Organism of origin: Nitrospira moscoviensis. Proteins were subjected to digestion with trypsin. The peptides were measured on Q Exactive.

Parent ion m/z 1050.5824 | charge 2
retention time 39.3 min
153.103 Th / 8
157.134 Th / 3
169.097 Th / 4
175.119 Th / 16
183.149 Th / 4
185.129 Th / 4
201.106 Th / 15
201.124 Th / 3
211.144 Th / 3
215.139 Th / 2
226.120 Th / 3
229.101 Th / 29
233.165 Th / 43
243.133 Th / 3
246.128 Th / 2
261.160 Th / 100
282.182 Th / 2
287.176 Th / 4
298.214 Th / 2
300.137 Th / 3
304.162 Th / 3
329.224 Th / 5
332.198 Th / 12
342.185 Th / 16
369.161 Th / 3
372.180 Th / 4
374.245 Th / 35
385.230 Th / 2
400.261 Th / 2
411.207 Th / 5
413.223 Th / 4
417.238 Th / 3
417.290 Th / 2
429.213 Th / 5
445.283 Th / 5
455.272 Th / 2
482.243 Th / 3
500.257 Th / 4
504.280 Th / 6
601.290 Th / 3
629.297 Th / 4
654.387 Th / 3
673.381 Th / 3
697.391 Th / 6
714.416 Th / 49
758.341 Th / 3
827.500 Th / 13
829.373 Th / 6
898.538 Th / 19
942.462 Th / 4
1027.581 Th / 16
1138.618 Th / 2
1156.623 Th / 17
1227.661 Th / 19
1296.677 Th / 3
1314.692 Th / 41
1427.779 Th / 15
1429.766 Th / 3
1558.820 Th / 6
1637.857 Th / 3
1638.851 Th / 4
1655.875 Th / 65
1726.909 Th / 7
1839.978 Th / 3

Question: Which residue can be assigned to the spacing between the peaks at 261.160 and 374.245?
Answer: A gap of 113.085 fits leucine or isoleucine (L/I), residue mass 113.084.

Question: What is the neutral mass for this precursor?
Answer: It comes to 2099.150 Da, via (m/z − 1.00728) × 2.

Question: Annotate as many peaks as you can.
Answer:
  175.119 y1
  304.162 y2
  504.280 y4
  714.416 y6
  827.500 y7
  898.538 y8
  1027.581 y9
  1156.623 y10
  1227.661 y11
  1314.692 y12
  1427.779 y13
  1558.820 y14
  1655.875 y15
  1726.909 y16
  1839.978 y17
  261.160 b2
  374.245 b3
  445.283 b4
  673.381 b6
  697.391 y6-NH3
  1138.618 y10-H2O
  1296.677 y12-H2O
  1637.857 y15-H2O
  1638.851 y15-NH3
  233.165 a2
  417.290 a4
  157.134 LA-CO internal
  169.097 AP internal
  183.149 LP-CO internal
  185.129 LA internal
  201.106 PM-CO internal
  201.124 LS internal
  211.144 LP internal
  215.139 LE-CO internal
  229.101 PM internal
  243.133 LE internal
  282.182 LAP internal
  300.137 APM internal
  332.198 FLA internal
  342.185 PML internal
  413.223 LAPM internal
  500.257 PMLSA internal
  629.297 PMLSAE internal

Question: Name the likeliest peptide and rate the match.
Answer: IFLAPMLSAEEALPLSLER, probability 0.99

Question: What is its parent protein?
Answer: CHASE3 domain-containing protein (NITMOv2_4532, A0A0K2GJ01), residues 77 to 95.

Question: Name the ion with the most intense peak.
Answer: m/z 261.160 is b2: the first 2 residues (IF), charge 1+.